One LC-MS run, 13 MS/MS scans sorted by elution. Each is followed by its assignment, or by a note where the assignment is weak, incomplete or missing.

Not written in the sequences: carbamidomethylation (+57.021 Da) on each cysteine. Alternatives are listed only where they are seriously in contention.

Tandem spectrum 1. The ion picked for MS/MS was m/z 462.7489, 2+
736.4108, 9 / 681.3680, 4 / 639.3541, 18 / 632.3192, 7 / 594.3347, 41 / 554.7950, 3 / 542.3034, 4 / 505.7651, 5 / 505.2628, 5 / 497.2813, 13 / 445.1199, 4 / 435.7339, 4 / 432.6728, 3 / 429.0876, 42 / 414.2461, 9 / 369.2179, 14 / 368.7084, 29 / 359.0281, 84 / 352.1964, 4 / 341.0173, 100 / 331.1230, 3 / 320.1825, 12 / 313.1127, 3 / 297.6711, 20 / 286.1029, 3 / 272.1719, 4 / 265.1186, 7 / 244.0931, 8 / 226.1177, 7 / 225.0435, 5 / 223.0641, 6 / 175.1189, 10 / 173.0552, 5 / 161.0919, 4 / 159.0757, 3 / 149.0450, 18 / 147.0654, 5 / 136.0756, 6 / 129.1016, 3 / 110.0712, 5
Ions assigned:
y1	175.1189
y2	272.1719
y5	497.2813
y6	594.3347
y6++	297.6711
y7	681.3680
y3-NH3	352.1964
internal PGA	226.1177
Match: SPGSPGAPPR via the M+2 peak (0.90)
Intensity explained: 19%

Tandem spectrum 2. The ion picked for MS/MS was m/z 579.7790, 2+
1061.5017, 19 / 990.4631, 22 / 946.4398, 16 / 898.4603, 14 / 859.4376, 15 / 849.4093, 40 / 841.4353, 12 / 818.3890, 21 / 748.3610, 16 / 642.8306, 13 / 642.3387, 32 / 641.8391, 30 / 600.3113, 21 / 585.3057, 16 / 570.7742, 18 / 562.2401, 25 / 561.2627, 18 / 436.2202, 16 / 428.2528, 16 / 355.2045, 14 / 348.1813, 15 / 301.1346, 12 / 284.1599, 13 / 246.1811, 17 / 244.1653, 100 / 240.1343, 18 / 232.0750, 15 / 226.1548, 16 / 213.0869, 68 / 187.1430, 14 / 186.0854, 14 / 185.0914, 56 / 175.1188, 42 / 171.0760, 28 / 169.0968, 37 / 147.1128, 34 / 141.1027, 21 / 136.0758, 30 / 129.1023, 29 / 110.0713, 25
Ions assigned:
y1	147.1128
y8	990.4631
y9	1061.5017
b2	169.0968
b3	240.1343
y1-H2O	129.1023
a2	141.1027
precursor-H2O++	570.7742
Match: PAAEQWNSQK (0.70)

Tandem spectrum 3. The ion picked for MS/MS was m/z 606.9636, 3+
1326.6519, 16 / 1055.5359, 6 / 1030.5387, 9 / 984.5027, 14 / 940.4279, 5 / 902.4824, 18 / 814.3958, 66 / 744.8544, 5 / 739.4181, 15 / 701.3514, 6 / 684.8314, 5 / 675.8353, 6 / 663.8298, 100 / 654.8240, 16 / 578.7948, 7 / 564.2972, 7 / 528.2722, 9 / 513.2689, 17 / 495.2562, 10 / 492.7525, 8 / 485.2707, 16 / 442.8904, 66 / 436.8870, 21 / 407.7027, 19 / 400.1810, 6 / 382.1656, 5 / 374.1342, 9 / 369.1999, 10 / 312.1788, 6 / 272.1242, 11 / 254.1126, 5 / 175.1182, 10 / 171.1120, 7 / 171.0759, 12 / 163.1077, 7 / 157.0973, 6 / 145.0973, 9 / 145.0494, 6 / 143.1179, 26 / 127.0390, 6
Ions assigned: nothing assigned
Match: no confident match

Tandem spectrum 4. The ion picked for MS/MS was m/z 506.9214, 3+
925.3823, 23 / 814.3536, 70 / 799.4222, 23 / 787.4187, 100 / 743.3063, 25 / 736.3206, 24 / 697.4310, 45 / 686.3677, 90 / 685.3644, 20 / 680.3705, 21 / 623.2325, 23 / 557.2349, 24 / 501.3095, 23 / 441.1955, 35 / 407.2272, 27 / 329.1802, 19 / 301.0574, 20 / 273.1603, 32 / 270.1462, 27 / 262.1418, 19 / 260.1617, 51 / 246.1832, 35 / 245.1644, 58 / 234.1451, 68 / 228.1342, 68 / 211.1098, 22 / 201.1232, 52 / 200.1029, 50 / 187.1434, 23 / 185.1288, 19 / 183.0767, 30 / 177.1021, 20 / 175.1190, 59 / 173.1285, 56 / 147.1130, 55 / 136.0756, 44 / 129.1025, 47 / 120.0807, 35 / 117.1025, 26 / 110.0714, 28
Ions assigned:
y1	175.1190
y4	623.2325
y5	736.3206
b3-H2O++	120.0807
b5-H2O++	262.1418
Imm-H	110.0714
Match: KGAHFIQLCCQR via the M+1 peak (0.75)

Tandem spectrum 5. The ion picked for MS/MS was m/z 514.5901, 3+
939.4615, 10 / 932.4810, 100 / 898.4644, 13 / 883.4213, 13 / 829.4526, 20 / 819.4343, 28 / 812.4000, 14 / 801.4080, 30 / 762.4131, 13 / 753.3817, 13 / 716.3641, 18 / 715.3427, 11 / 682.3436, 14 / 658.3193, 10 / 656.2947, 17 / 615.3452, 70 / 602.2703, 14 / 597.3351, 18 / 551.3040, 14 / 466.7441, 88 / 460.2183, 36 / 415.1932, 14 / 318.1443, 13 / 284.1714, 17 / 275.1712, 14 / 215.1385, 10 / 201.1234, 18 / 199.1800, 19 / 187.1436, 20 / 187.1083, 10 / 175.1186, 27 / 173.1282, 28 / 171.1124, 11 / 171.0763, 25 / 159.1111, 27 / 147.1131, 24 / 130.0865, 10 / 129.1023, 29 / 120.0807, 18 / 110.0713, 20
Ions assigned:
y1	147.1131
y2	284.1714
y5	597.3351
y8	898.4644
b4	460.2183
y1-H2O	129.1023
y1-NH3	130.0865
a2	171.1124
Imm-H	110.0713
Imm-F	120.0807
Match: PTFNPSSDVEALHK (0.90)
Intensity explained: 21%

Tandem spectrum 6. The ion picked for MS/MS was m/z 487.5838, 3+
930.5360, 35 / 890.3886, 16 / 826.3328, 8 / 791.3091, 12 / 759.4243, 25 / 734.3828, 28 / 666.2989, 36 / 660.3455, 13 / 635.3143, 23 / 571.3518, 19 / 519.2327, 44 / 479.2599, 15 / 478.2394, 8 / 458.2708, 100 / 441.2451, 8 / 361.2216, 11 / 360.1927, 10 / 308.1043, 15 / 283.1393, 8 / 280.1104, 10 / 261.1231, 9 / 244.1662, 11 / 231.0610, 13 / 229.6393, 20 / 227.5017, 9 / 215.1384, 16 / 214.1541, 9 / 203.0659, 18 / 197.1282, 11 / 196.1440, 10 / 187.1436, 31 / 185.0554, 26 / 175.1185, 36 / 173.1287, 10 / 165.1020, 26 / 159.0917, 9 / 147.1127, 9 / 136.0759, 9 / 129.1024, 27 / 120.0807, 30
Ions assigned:
y1	175.1185
y3	361.2216
y4	458.2708
y4++	229.6393
y5	571.3518
y8	930.5360
b2	231.0610
b7	791.3091
b8	890.3886
y4-NH3	441.2451
a2	203.0659
internal PY	261.1231
internal PYV	360.1927
Imm-Y	136.0759
Match: DDN[Deamidated]GKPYVLPSVR (0.95)
Intensity explained: 40%

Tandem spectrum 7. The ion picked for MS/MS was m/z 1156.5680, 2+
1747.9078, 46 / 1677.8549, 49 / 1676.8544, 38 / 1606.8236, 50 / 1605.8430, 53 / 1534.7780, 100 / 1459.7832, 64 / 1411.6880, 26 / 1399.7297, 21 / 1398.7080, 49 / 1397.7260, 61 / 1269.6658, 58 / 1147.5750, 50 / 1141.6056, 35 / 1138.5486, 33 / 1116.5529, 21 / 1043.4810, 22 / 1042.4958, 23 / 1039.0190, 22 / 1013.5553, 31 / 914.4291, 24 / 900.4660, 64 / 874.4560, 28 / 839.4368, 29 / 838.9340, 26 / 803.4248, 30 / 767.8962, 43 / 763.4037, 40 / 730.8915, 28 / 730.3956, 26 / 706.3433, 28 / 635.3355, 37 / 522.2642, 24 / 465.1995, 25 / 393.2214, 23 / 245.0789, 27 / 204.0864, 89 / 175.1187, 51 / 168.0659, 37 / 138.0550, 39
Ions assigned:
y1	175.1187
y3	393.2214
y4	522.2642
y6	763.4037
y7	900.4660
y8	1013.5553
y9	1141.6056
y10	1269.6658
y10++	635.3355
y11	1397.7260
y12	1534.7780
y12++	767.8962
y13	1605.8430
y13++	803.4248
y14	1676.8544
y14++	838.9340
y15	1747.9078
y15++	874.4560
y18++	1039.0190
b4	465.1995
b7	706.3433
b9	914.4291
b10	1042.4958
b13	1411.6880
precursor-NH3++	1147.5750
y14++ isotope	839.4368
y14 isotope	1677.8549
Match: AYTEVAAAHQQQLHQLEFAR via the M+1 peak (0.90)
Intensity explained: 68%

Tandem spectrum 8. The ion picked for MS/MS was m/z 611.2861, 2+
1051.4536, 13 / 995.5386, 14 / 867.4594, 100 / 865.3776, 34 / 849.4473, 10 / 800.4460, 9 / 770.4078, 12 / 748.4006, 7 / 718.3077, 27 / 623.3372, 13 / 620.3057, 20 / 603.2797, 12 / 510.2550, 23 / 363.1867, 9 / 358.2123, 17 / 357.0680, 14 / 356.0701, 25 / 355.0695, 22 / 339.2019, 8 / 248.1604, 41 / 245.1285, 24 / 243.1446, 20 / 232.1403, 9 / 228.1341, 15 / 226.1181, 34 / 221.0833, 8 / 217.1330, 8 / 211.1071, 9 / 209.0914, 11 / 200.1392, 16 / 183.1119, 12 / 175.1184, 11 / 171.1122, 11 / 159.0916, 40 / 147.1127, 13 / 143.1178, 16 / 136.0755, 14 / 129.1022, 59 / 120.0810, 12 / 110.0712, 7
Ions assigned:
y1	175.1184
y2	232.1403
y5	603.2797
y6	718.3077
y7	865.3776
y8	1051.4536
b2	171.1122
a2	143.1178
Imm-F	120.0810
Imm-W	159.0916
Match: VAWFDQQN[Deamidated]GR (0.90); else VAWFDQ[Deamidated]QNGR (0.05)
Intensity explained: 24%

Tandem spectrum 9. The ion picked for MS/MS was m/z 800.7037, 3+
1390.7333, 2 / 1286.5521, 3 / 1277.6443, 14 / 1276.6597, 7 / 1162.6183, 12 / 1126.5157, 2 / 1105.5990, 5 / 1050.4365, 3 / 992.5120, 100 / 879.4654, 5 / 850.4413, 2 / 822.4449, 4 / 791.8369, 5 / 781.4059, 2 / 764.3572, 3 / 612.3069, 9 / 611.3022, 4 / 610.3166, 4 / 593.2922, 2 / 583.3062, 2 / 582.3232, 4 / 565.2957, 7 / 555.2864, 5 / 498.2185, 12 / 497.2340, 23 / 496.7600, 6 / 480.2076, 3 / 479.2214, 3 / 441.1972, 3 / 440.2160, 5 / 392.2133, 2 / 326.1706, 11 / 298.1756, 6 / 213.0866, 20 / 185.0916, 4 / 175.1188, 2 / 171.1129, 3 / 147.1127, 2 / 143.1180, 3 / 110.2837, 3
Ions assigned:
y1	175.1188
y7	850.4413
y13++	764.3572
b2	171.1129
y18-NH3++	1050.4365
a2	143.1180
Match: AVLQEN[Deamidated]GCPHDDNVFSQAELR (0.25); else AVLQENGCPHDDNVFSQAELR via the M+1 peak (0.20)

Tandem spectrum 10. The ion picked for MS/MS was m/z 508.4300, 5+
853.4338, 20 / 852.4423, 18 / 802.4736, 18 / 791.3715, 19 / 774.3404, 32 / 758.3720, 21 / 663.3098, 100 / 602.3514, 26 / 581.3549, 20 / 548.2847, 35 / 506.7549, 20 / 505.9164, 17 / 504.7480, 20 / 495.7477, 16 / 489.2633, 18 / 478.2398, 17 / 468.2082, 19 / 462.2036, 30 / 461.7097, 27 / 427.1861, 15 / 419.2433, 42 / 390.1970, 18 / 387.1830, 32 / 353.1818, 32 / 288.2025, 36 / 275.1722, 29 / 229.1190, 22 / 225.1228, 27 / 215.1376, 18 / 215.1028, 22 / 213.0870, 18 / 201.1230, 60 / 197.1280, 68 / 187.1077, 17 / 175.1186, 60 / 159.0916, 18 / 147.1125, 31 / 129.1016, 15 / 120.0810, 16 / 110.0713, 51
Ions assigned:
y1	147.1125
y3	275.1722
y4	390.1970
y5	489.2633
y6	602.3514
y9++	478.2398
y10++	506.7549
y13+++	468.2082
b20+++	774.3404
y1-H2O	129.1016
y2-NH3	201.1230
b7-H2O++	461.7097
b7-NH3++	462.2036
Imm-H	110.0713
Imm-F	120.0810
Imm-W	159.0916
Match: QFHFHWGIT[Dehydrated]DDCGSEHLVDGAK (0.15); else QFHFHWGITDD[Dehydrated]CGSEHLVDGAK (0.10); else QFHFHWGITD[Dehydrated]DCGSEHLVDGAK (0.10)

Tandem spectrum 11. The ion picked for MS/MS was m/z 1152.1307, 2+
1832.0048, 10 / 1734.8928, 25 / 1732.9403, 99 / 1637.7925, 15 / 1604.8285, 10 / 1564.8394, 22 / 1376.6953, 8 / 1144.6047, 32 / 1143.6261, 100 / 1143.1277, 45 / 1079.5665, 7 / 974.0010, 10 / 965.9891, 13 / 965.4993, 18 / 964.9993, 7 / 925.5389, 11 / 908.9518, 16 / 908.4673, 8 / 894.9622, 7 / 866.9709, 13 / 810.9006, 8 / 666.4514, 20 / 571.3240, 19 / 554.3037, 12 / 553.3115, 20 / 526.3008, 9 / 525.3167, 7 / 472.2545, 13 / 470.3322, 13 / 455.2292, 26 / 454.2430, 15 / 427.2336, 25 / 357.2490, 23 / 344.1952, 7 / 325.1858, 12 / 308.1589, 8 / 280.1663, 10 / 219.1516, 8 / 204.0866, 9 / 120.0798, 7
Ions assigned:
y3	357.2490
y4	470.3322
y6	666.4514
y14	1564.8394
y16	1732.9403
y16++	866.9709
y17	1832.0048
b3	325.1858
b4	472.2545
b5	571.3240
b15	1637.7925
b18++	974.0010
b3-NH3	308.1589
b4-H2O	454.2430
b4-NH3	455.2292
b5-H2O	553.3115
b5-NH3	554.3037
b15-NH3++	810.9006
b17-H2O++	908.4673
b17-NH3++	908.9518
b18-H2O++	964.9993
b18-NH3++	965.4993
precursor-H2O++	1143.1277
precursor-NH3++	1143.6261
internal PVF	344.1952
Imm-F	120.0798
Match: QPVFVPAPGQVQETHPVLPLK plus a sodium ion in place of a proton (+21.982 Da), site not determined (0.40)

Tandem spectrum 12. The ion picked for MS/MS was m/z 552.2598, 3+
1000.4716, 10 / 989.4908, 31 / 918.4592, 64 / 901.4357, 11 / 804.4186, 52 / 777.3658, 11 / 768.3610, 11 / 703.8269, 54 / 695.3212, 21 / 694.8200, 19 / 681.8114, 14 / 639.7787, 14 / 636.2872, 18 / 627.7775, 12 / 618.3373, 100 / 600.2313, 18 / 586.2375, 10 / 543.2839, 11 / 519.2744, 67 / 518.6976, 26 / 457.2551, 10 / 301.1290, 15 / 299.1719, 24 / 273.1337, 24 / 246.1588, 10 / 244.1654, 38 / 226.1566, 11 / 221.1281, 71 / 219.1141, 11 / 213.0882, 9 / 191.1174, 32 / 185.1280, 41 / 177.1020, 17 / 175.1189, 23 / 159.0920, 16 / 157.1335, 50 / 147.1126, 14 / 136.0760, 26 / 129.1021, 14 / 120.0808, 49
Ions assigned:
y1	147.1126
y2	244.1654
y12++	703.8269
y13++	777.3658
y1-H2O	129.1021
y2-H2O	226.1566
y12-H2O++	694.8200
y12-NH3++	695.3212
y13-H2O++	768.3610
a2	221.1281
Imm-F	120.0808
Imm-Y	136.0760
Match: TFGTFSVEEYVLPK plus a calcium ion in place of two protons (+37.947 Da), site not determined (0.40)

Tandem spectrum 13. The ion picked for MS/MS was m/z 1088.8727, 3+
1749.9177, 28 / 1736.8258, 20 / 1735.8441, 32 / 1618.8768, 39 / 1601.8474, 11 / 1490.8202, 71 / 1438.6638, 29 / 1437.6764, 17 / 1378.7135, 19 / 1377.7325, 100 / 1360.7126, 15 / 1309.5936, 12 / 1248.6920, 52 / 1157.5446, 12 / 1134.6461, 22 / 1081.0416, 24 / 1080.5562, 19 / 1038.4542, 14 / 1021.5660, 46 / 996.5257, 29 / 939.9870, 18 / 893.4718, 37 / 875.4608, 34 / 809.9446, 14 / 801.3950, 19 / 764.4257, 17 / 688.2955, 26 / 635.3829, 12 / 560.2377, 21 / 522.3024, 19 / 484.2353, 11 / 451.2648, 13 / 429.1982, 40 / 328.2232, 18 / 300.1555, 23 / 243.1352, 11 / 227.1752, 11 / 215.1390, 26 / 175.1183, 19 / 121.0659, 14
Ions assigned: nothing assigned
Match: no peptide assigned

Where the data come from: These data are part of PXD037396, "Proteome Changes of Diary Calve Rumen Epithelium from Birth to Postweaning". The analysed material came from Bos taurus. The sample: strain: Holstein; material: rumen epithelium. Protein cleavage by trypsin. Setup: Q Exactive HF, HCD.